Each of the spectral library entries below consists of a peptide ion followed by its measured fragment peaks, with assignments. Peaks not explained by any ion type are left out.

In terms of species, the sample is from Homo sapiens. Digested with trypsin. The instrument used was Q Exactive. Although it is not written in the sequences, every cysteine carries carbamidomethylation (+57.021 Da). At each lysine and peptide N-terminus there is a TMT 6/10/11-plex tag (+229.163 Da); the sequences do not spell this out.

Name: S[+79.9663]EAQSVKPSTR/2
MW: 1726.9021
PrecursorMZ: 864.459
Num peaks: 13
175.1183 14 y1
230.1695 69 whole tag
409.2590 5 y5^2
428.2335 10 b2-H3PO4
460.2495 25 y4
585.8450 7 b7-H3PO4^2
815.4672 100 prec-H3PO4^2
817.5078 7 y5
916.5779 8 y6
1003.6078 16 y7
1131.6650 8 y8
1170.6879 9 b7-H3PO4
1202.7004 18 y9
How sure: 99%

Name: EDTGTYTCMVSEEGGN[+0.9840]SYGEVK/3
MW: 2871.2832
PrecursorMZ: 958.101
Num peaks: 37
133.0425 32 Imm-C(cam)
136.0752 89 Imm-Y
187.0705 10 int EG
189.0861 9 int DT-CO
199.0708 6 int DT-H2O
203.1206 7 int MV-CO
217.0813 19 int DT
230.1692 74 whole tag
231.1148 6 int MV
292.0772 8 int CM
346.1227 6 int SEE
359.2109 13 b1
376.2743 100 y1
393.1234 6 int TCM
474.2380 40 b2
475.3424 59 y2
575.2865 13 b3
604.3846 18 y3
632.3052 27 b4
661.4057 77 y4
705.3566 17 a5
715.3431 45 b5-H2O
733.3544 87 b5
824.4689 28 y5
868.4219 16 a6
878.4061 11 b6-H2O
896.4150 56 b6
911.4997 30 y6
979.4518 31 b7-H2O
997.4628 24 b7
1083.5468 11 y8
1129.4943 16 a8
1140.5747 22 y9
1157.4935 41 b8
1251.5973 6 y10-H2O
1269.6133 9 y10
1288.5244 18 b9
How sure: 95%